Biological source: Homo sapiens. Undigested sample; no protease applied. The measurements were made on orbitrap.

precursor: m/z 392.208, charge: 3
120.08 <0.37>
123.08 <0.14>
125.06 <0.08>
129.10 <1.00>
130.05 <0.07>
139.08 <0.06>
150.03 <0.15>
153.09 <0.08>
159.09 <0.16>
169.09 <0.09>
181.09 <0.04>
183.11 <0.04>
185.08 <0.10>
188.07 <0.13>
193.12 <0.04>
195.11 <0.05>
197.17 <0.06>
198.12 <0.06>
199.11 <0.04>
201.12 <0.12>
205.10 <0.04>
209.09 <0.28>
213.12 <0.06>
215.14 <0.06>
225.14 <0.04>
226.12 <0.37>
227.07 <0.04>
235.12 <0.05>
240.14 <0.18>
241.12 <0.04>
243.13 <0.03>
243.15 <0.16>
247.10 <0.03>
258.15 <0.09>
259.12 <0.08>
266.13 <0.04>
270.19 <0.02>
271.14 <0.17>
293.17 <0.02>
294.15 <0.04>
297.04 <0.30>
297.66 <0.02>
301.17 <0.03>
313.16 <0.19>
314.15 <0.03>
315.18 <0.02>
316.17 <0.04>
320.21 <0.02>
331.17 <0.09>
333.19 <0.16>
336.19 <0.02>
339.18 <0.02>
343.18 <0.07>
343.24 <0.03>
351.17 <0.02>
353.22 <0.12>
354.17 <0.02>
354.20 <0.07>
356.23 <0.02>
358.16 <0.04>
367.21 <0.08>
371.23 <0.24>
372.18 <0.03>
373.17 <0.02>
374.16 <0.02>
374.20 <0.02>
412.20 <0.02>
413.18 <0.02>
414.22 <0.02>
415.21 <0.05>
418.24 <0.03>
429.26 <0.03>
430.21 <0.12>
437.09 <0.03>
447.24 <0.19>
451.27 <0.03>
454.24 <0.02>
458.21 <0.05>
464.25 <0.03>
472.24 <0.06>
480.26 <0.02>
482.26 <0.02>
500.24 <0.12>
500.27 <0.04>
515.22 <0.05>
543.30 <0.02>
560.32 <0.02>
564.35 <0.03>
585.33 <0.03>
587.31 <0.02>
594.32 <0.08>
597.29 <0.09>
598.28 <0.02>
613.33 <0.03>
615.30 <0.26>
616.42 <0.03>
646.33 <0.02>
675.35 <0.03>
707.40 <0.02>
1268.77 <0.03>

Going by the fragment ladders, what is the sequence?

Precursor (3+) at m/z 392.208: neutral mass 1173.602 Da.

The y series is read from the C-terminus and starts from water plus a proton (19.018):
y1 205.10: +186.08 = W
y2 333.19: +128.09 = K
y3 447.24: +114.05 = N
y4 560.32: +113.08 = L/I
y5 675.35: +115.03 = D
Step from the last y ion to MH+: 499.26 = residues left unassigned

b series | from N-terminus | start H+ (1.007):
b2 258.15: +257.14 = maybe E + K, or R + T; order not shown
b3 371.23: +113.08 = L/I
b4 500.27: +129.04 = E
b5 615.30: +115.03 = D

These steps get as far as <257.14>LEDLNKW, leaving the gaps open. I and L are not distinguished.

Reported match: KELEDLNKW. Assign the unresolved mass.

- KE: calculated 257.138, observed 257.14
Whole peptide: calculated 1173.603 Da, measured 1173.602.

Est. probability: 99%
Peak annotations: b5 615.30, b3 371.23, y3 447.24, b2-H2O 240.14, Imm-W 159.09, y2 333.19, b3-H2O 353.22, y3-NH3 430.21, b2 258.15, b5-H2O 597.29, b3-NH3 354.20, y1 205.10, LED internal 358.16, b2-NH3 241.12, y2-NH3 316.17, b4 500.27, a3 343.24, ELE internal 372.18, y5 675.35, y4 560.32, b4-H2O 482.26, y4-NH3 543.30, y2-H2O 315.18, a5 587.31, LNK internal 356.23, ELE-H2O internal 354.17